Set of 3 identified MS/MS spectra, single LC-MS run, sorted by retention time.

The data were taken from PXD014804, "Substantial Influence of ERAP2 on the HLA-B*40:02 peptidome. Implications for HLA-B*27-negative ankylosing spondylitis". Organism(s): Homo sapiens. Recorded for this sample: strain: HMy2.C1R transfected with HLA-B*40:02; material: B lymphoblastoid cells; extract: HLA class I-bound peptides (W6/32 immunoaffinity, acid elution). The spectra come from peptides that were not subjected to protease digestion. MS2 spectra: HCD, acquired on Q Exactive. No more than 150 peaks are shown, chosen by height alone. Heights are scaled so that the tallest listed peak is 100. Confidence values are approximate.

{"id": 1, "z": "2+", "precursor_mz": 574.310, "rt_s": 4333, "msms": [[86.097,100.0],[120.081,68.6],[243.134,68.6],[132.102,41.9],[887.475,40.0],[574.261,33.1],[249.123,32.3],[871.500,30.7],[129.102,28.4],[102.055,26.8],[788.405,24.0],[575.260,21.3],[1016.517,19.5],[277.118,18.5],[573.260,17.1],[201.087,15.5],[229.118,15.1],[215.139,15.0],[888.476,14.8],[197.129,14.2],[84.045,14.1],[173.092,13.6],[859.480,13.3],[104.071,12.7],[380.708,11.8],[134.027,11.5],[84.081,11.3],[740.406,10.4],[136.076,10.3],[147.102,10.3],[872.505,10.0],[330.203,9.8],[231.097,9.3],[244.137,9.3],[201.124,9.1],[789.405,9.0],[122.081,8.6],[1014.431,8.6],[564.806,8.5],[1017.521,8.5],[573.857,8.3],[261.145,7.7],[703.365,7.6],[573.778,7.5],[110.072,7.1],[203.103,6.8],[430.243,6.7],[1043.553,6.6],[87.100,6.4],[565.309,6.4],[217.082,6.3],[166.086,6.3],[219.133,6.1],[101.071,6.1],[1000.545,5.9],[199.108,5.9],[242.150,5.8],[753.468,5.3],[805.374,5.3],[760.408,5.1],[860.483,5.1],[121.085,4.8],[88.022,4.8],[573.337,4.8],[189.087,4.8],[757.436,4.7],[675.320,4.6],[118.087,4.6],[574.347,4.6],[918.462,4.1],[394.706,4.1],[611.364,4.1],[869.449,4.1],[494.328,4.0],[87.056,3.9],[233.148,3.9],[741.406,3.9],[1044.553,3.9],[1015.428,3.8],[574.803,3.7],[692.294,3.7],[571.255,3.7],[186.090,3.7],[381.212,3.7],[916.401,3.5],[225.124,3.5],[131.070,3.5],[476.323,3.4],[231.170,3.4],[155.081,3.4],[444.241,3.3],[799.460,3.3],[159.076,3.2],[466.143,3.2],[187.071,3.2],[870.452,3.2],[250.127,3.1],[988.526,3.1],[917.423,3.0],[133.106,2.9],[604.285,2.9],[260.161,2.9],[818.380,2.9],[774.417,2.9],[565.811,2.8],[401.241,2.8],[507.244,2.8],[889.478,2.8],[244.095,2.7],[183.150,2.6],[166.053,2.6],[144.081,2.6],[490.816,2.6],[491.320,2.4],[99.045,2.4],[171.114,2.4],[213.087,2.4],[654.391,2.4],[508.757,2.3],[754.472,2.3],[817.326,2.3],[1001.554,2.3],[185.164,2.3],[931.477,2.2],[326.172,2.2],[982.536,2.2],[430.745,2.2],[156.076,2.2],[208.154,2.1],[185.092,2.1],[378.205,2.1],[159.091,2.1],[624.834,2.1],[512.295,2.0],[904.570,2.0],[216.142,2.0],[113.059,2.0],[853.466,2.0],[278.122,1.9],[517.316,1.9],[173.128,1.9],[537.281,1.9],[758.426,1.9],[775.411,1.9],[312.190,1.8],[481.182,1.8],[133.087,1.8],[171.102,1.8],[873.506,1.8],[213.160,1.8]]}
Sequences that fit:
#1 FENGRALVEL | 0.95
Explained peaks:
* 132.102 = y1
* 261.145 = y2
* 871.500 = y8
* 1000.545 = y9
* 277.118 = b2
* 604.285 = b5
* 675.320 = b6
* 788.405 = b7
* 394.706 = b7(2+)
* 887.475 = b8
* 444.241 = b8(2+)
* 1016.517 = b9
* 508.757 = b9(2+)
* 243.134 = y2-H2O
* 982.536 = y9-H2O
* 249.123 = a2
* 760.408 = a7
* 859.480 = a8
* 988.526 = a9
* 185.164 = internal LV-CO
* 201.124 = internal VE-CO
* 213.160 = internal LV
* 229.118 = internal VE
* 244.095 = internal EN
* 84.045 = E-H2O immonium
* 86.097 = L/I immonium
* 87.056 = N immonium
* 102.055 = E immonium
* 120.081 = F immonium
* 87.100 = L/I immonium isotope
* 121.085 = F immonium isotope
* 133.106 = y1 isotope
* 244.137 = y2-H2O isotope
* 250.127 = a2 isotope
* 278.122 = b2 isotope
* 789.405 = b7 isotope
* 860.483 = a8 isotope
* 872.505 = y8 isotope
* 873.506 = y8 2nd isotope
* 888.476 = b8 isotope
* 889.478 = b8 2nd isotope
* 1001.554 = y9 isotope
* 1017.521 = b9 isotope

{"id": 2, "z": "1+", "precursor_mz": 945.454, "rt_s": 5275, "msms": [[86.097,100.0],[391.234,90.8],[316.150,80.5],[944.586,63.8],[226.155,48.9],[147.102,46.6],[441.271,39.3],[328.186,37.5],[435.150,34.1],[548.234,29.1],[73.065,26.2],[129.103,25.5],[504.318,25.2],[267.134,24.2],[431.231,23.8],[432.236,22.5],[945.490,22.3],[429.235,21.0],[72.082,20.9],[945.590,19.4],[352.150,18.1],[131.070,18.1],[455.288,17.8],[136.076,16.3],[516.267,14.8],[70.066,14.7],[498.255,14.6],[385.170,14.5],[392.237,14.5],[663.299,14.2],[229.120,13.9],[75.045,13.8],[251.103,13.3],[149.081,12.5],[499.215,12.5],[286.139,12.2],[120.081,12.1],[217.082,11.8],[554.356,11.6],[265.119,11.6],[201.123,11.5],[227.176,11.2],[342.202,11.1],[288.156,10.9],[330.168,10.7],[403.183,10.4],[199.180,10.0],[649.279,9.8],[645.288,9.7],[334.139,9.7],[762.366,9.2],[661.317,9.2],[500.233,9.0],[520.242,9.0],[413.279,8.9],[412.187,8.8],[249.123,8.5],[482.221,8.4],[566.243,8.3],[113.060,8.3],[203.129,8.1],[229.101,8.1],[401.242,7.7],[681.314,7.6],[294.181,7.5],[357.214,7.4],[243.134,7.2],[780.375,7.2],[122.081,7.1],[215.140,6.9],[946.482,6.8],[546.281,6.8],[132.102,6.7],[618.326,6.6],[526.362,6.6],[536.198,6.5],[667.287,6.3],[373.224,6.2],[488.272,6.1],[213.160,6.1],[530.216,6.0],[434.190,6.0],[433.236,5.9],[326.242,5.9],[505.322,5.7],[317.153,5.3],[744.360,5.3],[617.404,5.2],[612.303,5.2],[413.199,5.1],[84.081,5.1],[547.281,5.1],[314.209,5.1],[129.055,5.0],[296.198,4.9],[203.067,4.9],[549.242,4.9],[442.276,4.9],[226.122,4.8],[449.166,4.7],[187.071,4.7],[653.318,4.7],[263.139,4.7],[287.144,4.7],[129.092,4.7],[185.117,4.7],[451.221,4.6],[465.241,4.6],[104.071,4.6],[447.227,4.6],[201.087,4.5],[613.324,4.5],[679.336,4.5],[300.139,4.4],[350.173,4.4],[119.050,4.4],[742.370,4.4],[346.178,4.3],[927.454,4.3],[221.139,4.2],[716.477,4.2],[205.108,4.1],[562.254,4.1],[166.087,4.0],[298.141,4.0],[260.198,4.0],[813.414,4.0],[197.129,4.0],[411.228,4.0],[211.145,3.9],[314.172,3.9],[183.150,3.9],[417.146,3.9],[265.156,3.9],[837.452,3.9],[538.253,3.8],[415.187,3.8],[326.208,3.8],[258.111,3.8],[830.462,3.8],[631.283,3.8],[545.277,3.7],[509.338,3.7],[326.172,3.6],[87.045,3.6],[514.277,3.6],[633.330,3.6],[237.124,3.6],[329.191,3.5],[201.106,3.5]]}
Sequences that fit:
#1 SDIISYTF | 0.95
Explained peaks:
* 166.087 = y1
* 267.134 = y2
* 203.067 = b2
* 316.150 = b3
* 429.235 = b4
* 516.267 = b5
* 679.336 = b6
* 780.375 = b7
* 249.123 = y2-H2O
* 412.187 = y3-H2O
* 499.215 = y4-H2O
* 612.303 = y5-H2O
* 411.228 = b4-H2O
* 498.255 = b5-H2O
* 661.317 = b6-H2O
* 762.366 = b7-H2O
* 288.156 = a3
* 401.242 = a4
* 488.272 = a5
* 927.454 = precursor-H2O
* 296.198 = internal IIS-H2O
* 314.209 = internal IIS
* 334.139 = internal SYT-H2O
* 342.202 = internal DII
* 352.150 = internal SYT
* 86.097 = L/I immonium
* 120.081 = F immonium
* 136.076 = Y immonium
* 317.153 = b3 isotope

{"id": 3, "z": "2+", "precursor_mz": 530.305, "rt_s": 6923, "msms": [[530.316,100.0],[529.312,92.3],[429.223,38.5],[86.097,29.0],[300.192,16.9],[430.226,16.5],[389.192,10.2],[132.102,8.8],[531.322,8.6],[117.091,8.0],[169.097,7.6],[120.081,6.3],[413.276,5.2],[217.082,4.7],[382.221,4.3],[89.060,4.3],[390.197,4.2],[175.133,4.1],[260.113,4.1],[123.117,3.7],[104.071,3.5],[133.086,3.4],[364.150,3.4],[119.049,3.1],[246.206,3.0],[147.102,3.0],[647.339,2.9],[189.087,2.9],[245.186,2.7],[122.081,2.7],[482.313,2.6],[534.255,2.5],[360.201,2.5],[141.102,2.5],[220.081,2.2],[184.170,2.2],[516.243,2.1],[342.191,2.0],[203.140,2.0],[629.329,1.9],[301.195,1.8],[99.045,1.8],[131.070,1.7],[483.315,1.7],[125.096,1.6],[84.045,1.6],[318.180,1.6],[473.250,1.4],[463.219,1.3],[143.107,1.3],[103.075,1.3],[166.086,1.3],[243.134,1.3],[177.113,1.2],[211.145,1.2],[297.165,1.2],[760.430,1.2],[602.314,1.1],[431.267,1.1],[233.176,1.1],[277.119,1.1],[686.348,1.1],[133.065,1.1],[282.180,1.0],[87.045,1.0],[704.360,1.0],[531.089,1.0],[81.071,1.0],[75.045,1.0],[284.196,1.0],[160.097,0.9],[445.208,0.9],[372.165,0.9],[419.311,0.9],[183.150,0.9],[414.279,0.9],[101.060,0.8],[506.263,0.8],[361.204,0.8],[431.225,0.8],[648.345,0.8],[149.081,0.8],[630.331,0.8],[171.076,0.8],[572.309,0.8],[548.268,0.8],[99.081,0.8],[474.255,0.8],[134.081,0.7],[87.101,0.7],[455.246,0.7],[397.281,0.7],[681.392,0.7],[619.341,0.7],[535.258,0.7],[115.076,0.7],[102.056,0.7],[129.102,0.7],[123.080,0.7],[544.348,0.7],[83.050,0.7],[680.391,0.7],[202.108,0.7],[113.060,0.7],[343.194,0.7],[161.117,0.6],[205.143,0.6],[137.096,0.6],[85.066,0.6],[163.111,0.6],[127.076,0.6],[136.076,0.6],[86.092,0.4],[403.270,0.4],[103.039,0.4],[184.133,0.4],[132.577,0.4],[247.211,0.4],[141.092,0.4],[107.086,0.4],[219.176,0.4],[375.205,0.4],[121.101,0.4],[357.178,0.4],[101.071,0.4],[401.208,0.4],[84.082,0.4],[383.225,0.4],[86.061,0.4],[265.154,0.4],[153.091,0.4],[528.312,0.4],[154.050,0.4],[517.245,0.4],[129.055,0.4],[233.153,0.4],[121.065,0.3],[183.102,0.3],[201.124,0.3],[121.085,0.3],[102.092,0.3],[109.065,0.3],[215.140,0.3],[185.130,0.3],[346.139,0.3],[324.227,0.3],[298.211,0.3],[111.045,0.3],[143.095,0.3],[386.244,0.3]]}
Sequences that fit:
#1 SEFVALLPAL | 0.90
Explained peaks:
* 132.102 = y1
* 203.140 = y2
* 300.192 = y3
* 413.276 = y4
* 217.082 = b2
* 364.150 = b3
* 463.219 = b4
* 534.255 = b5
* 647.339 = b6
* 760.430 = b7
* 185.130 = y2-H2O
* 282.180 = y3-H2O
* 346.139 = b3-H2O
* 445.208 = b4-H2O
* 516.243 = b5-H2O
* 629.329 = b6-H2O
* 189.087 = a2
* 506.263 = a5
* 619.341 = a6
* 284.196 = internal VAL
* 298.211 = internal ALL
* 318.180 = internal FVA
* 324.227 = internal LLP
* 397.281 = internal VALL
* 431.267 = internal FVAL
* 84.045 = E-H2O immonium
* 86.097 = L/I immonium
* 102.056 = E immonium
* 120.081 = F immonium
* 87.101 = L/I immonium isotope
* 121.085 = F immonium isotope
* 301.195 = y3 isotope
* 414.279 = y4 isotope
* 517.245 = b5-H2O isotope
* 535.258 = b5 isotope
* 630.331 = b6-H2O isotope
* 648.345 = b6 isotope